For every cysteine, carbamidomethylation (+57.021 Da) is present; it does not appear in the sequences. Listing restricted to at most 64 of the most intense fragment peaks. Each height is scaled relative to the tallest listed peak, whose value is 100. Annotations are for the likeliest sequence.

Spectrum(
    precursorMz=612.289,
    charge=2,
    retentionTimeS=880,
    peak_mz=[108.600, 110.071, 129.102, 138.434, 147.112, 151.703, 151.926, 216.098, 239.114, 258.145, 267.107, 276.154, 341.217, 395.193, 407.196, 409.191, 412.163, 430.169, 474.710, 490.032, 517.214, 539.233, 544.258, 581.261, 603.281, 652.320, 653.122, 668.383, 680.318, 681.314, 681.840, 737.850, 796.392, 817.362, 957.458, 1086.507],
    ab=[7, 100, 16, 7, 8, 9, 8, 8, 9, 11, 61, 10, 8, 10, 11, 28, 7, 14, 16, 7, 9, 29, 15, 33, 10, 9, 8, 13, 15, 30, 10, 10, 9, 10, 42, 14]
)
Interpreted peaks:
mz,ion
147.11,y1 +K
276.15,y2 +E
407.20,y3 +M
544.26,y4 +H
681.31,y5 +H
957.46,y7 +YL
1086.51,y8 +E
267.11,b2 +HE
430.17,b3 +Y
680.32,b5 +LH
817.36,b6 +H
409.19,b6²⁺
474.71,b7²⁺ +M
539.23,b8²⁺ +E
129.10,y1-H2O
258.15,y2-H2O
412.16,b3-H2O
239.11,a2
652.32,a5
603.28,precursor-H2O²⁺
110.07,H immonium
Candidate: HEYLHHMEK
Reliability: 90%
Not ruled out: -
Modifications: none
Calculated monoisotopic mass: 1222.5553 Da
Intensity explained: 75%
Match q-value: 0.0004
Source protein: DUF19 domain-containing protein (PSYICH_LOCUS6243, A0A9P0GD46)
Residues: 281-289
Precursor neutral mass: 1222.563 Da
Order not shown by the fragments: none

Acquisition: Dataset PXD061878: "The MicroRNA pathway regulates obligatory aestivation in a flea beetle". The sample was taken from Psylliodes chrysocephalus. The proteins were cleaved with trypsin. How were the spectra acquired? On Q Exactive, using HCD.